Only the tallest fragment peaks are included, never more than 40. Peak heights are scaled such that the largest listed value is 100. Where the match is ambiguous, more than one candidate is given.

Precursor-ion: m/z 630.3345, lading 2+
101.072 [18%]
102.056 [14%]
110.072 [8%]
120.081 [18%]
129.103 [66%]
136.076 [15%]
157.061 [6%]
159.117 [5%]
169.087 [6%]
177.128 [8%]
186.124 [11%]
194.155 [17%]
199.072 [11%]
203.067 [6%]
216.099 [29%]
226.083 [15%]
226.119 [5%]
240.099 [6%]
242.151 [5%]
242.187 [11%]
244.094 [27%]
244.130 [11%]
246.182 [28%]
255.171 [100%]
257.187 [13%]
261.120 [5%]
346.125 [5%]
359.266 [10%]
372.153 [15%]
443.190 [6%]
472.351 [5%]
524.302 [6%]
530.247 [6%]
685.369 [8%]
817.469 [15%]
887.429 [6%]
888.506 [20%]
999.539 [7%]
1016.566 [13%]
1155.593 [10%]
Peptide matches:
1. NEQASEEILKV (99%)
PTMs: none
Formula: C53H90N14O21
Theoretical neutral mass: 1258.6405 Da
Share of listed intensity explained: 38%
Precursor neutral mass: 1258.654 Da
What each peak is:
101.072 [18%] [Q immonium]
102.056 [14%] [E immonium]
110.072 [8%] [unknown]
120.081 [18%] [unknown]
129.103 [66%] [unknown]
136.076 [15%] [unknown]
157.061 [6%] [unknown]
159.117 [5%] [unknown]
169.087 [6%] [unknown]
177.128 [8%] [unknown]
186.124 [11%] [unknown]
194.155 [17%] [unknown]
199.072 [11%] [unknown]
203.067 [6%] [unknown]
216.099 [29%] [a2+]
226.083 [15%] [b2-H2O+]
226.119 [5%] [unknown]
240.099 [6%] [unknown]
242.151 [5%] [unknown]
242.187 [11%] [unknown]
244.094 [27%] [b2+]
244.130 [11%] [unknown]
246.182 [28%] [y2+]
255.171 [100%] [unknown]
257.187 [13%] [unknown]
261.120 [5%] [unknown]
346.125 [5%] [int. SEE]
359.266 [10%] [y3+]
372.153 [15%] [b3+]
443.190 [6%] [b4+]
472.351 [5%] [y4+]
524.302 [6%] [unknown]
530.247 [6%] [unknown]
685.369 [8%] [unknown]
817.469 [15%] [y7+]
887.429 [6%] [unknown]
888.506 [20%] [y8+]
999.539 [7%] [y9-NH3+]
1016.566 [13%] [y9+]
1155.593 [10%] [unknown]

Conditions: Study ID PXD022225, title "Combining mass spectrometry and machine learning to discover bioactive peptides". Source species: Mus musculus. Sample conditions: material: brain; strain: C57BL/KS; genotype: Lepr db/+; health: lean control; time: age 15 weeks. Which protease was used? None; the peptides were measured undigested. Fragmentation used: HCD.